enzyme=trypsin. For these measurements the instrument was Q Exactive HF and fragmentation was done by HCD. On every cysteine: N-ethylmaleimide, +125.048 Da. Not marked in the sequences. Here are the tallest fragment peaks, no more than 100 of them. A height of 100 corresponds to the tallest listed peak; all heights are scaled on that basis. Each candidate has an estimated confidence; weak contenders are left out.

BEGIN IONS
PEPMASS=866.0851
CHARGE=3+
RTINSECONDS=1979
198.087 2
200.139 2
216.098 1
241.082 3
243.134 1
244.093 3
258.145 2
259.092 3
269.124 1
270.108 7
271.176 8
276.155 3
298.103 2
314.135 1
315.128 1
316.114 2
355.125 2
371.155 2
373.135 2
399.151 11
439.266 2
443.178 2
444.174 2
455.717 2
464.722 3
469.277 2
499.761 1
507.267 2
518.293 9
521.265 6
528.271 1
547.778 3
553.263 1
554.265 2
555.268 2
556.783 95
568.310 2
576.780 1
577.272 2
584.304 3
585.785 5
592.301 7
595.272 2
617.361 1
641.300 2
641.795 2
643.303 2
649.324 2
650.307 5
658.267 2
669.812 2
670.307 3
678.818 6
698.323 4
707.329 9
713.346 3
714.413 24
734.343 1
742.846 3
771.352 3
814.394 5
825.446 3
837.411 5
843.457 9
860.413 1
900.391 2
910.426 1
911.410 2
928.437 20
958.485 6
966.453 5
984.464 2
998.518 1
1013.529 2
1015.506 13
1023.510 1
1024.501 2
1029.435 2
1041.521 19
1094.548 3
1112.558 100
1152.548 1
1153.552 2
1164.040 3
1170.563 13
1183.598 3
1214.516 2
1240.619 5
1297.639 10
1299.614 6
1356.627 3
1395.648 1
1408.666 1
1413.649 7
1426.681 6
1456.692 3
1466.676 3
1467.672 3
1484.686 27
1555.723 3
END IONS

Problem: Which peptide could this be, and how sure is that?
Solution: KAAPTDETNIEEGGAPGDEPVK(+114.04)EK (prob. 0.99)

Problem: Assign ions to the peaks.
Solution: y9 1112.558, y9++ 556.783, b15 1484.686, y5 714.413, b9 928.437, b10 1041.521, y8 1015.506, b11 1170.563, int PGDE 399.151, y12 1297.639, b14++ 707.329, y6 843.457, y3 518.293, b3 271.176, int PGD 270.108, y10++ 592.301, b14 1413.649, b10++ 521.265, b13++ 678.818, b12 1299.614, y13 1426.681, y7 958.485, b11++ 585.785, b12++ 650.307, b8 814.394, y11 1240.619, b14-H2O++ 698.323, y9-H2O 1094.548, b6 584.304, b15-NH3 1467.672, y10 1183.598, b7 713.346, int EE 259.092, int EGG 244.093, y2 276.155, b15++ 742.846, y14 1555.723, b9++ 464.722, y6-H2O 825.446, y9-H2O++ 547.778, a15 1456.692, b13 1356.627, b15-H2O 1466.676, int EE-H2O 241.082, b13-NH3++ 670.307, int EEG 316.114, int TN-H2O 198.087, b13-H2O++ 669.812, int PVK(+114.04) 439.266, int PTDE 443.178, b9-H2O++ 455.717, b12-NH3++ 641.795, y2-H2O 258.145, int PTDETN 658.267, int PGDEPV 595.272, b2 200.139, b10-NH3 1024.501, b12-H2O++ 641.300, a10 1013.529, y12++ 649.324, int EPVK(+114.04) 568.310, b9-NH3 911.410, int EEGG 373.135, b11-NH3++ 577.272, b5 469.277, b11-H2O iso1 1153.552, int EEG-H2O 298.103, int PTD 314.135, precursor-NH3+++ 860.413, int IE 243.134, b11-H2O 1152.548, b9-H2O 910.426, y4 617.361, y13-H2O 1408.666, b14-H2O 1395.648, b10-H2O 1023.510, b11-H2O++ 576.780, int EGGA 315.128, int TN 216.098

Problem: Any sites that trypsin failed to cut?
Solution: 1 in total, after K1.

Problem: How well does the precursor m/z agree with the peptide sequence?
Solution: Compared with the calculated m/z (866.0839), the error amounts to +1.3 ppm.

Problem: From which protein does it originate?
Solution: Caveolin-1 (cav-1, Q94051), residues 51 to 74.